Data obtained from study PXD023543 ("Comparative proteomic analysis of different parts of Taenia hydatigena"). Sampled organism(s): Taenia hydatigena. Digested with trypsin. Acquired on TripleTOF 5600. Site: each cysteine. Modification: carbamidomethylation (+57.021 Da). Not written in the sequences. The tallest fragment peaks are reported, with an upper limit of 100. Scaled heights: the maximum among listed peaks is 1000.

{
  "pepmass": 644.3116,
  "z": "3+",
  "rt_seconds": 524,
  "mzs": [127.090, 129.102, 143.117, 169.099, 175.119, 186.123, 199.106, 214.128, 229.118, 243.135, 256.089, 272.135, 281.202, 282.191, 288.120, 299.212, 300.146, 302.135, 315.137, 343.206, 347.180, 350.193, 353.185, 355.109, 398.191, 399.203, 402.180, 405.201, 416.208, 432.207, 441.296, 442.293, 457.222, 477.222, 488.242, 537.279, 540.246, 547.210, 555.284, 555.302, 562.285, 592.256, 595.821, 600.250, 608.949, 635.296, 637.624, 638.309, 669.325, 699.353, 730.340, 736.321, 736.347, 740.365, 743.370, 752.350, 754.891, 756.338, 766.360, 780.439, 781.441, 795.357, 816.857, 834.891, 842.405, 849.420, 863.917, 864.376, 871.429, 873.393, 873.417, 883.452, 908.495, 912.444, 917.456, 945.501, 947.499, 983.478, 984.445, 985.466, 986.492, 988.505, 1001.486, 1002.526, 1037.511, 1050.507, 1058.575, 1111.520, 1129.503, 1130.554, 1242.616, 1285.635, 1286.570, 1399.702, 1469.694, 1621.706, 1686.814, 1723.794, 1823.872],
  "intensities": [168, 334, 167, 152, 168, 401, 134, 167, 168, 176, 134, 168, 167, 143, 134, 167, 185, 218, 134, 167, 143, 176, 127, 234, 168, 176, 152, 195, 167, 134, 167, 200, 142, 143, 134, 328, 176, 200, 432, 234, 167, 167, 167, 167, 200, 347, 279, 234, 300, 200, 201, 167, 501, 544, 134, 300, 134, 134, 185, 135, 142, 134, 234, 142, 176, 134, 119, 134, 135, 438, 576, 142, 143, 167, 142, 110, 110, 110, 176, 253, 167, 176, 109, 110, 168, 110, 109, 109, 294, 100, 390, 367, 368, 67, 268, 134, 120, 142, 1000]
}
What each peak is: y1+ 175.119, y5+ 635.296, y6+ 736.347, y7+ 873.417, y9+ 1129.503, y10+ 1242.616, y12++ 752.350, y13++ 816.857, b2+ 186.123, b3+ 299.212, b12++ 699.353, y8-NH3+ 984.445, y9-H2O+ 1111.520, b2-NH3+ 169.099, b3-H2O+ 281.202, b8-H2O+ 912.444, b8-NH3++ 457.222, prec-H2O+++ 638.309, internal CLQ 402.180
Call: GKLETCLQQHTTETER, firm, 99%
Mods: only the fixed ones
Elemental formula: C78H131N25O30S
Calculated monoisotopic mass: 1929.9214 Da
Error: -4.4 ppm
Bond coverage: 10 of 15
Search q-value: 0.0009
Order taken from the database: G1-K2, T5-C6, E13-E15